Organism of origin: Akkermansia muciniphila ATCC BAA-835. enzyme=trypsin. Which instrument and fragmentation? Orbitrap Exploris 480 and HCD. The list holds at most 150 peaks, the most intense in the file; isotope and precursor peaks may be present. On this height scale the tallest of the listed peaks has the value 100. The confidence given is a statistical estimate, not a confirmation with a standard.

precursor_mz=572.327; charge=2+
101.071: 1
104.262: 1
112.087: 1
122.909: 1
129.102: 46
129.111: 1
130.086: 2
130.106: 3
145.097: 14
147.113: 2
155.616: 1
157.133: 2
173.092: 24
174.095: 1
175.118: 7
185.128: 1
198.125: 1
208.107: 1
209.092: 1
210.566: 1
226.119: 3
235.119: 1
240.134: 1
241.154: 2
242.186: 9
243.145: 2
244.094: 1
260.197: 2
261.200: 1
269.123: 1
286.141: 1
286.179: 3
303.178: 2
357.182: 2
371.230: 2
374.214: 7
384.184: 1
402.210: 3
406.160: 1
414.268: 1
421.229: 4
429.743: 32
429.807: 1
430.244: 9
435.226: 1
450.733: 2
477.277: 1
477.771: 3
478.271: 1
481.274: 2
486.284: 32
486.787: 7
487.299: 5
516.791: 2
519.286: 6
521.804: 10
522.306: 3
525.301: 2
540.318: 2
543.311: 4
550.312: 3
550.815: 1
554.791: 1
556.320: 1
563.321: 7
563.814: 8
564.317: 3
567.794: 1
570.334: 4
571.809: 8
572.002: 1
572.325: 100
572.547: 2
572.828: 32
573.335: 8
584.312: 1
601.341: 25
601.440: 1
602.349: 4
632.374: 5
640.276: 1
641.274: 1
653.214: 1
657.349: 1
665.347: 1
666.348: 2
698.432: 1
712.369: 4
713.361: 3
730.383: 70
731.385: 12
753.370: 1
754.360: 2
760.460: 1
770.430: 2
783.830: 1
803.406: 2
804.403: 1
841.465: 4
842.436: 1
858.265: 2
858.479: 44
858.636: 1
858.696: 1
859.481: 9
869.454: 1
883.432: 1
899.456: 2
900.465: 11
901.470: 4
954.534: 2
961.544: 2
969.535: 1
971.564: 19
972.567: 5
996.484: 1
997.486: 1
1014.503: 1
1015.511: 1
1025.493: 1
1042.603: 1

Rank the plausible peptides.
{"TALKENLAQR": 0.99}

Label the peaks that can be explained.
y1 = 175.12, y2 = 303.18, y3 = 374.21, y4 = 487.30, y5 = 601.34, y6 = 730.38, y7 = 858.48, y7^2 = 429.74, y8 = 971.56, y8^2 = 486.28, y9 = 1042.60, y9^2 = 521.80, b2 = 173.09, b3 = 286.18, b4 = 414.27, b5 = 543.31, b6 = 657.35, b7 = 770.43, b9 = 969.54, y5-NH3 = 584.31, y6-H2O = 712.37, y6-NH3 = 713.36, y7-NH3^2 = 421.23, y8-NH3 = 954.53, y8-H2O^2 = 477.28, y8-NH3^2 = 477.77, b5-H2O = 525.30, a2 = 145.10, parent-H2O^2 = 563.32, parent-NH3^2 = 563.81, parent^2 = 572.33, internal AL-CO = 157.13, internal AL = 185.13, internal LK = 242.19, internal EN = 244.09, internal LKE = 371.23, immonium Q = 101.07, immonium R-NH3 = 112.09, b2 M+1 = 174.10, y7^2 M+1 = 430.24, y8-NH3^2 M+1 = 478.27, y8^2 M+1 = 486.79, y9^2 M+1 = 522.31, parent-NH3^2 M+1 = 564.32, parent^2 M+1 = 572.83, parent^2 M+2 = 573.34, y5 M+1 = 602.35, y6 M+1 = 731.39, y7 M+1 = 859.48, y8 M+1 = 972.57